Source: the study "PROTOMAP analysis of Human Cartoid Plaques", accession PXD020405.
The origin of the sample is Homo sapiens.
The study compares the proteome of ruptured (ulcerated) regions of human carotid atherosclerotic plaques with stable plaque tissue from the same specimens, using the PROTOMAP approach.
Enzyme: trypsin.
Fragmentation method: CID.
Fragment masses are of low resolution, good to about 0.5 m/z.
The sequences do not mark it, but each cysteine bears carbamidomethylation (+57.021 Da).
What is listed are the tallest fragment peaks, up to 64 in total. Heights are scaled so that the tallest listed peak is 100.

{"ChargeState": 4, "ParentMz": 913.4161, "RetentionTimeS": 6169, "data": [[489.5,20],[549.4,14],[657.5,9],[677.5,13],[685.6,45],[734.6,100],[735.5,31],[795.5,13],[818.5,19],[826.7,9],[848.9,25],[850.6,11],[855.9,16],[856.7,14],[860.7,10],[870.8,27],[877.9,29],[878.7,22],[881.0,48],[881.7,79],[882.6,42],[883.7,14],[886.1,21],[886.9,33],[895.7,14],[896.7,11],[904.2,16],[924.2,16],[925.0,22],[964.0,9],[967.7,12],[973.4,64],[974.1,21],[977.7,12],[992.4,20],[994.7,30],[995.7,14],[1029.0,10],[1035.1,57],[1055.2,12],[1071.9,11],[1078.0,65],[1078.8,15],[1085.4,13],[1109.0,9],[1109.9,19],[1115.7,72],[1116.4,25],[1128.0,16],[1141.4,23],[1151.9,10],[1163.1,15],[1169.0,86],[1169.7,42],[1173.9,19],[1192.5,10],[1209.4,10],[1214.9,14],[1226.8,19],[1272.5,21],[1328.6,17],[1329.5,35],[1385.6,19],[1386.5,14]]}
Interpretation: GKGFVPAGESSSEAGGEN(deam)YKDADECLLFGQEICK
Confidence: 0.70
Next best: GKGFVPAGESSSEAGGENYKDADECLLFGQEICK selected as M+1 [0.05]; something unlisted [0.25]
Ion assignments for the leading candidate: 489.5 b5, 549.4 y4, 657.5 b7, 677.5 y5, 734.6 y6, 735.5 y6 isotope, 881.7 y7, 882.6 y7 isotope, 886.9 b26+++, 973.4 b28+++, 977.7 b20++ or y8-NH3, 994.7 y8, 995.7 y8 isotope, 1035.1 b21++ or b30+++, 1055.2 y29+++, 1078.0 b31+++, 1115.7 b32+++, 1128.0 b23++, 1169.0 b33+++, 1329.5 b26++